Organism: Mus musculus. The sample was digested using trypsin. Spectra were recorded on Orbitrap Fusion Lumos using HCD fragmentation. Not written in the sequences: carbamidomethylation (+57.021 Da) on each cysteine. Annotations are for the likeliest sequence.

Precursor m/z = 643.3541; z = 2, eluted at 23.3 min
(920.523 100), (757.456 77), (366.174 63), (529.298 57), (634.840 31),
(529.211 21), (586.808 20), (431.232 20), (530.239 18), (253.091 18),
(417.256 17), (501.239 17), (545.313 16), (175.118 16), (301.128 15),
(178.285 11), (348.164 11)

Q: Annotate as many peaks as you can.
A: y1 +R at 175.118; y2 +K(gg) at 417.256; y3 +Q at 545.313; y5 +IV at 757.456; y6 +Y at 920.523; y7^2 +H at 529.298; y8^2 +D at 586.808; b3 +IDH at 366.174; b3-H2O at 348.164; p-NH3^2 at 634.840; internal DH at 253.091; internal HY at 301.128

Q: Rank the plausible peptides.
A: IDHYIVQK(gg)R (99%)

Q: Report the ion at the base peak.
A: Assignment for m/z 920.523: y6, i.e. the last 6 residues (YIVQKR), charge 1+.

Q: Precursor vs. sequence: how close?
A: Calc. m/z 643.3542, error -0.2 ppm.

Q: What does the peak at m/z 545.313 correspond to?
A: That peak, m/z 545.313, is y3: the last 3 residues (QKR), charge 1+.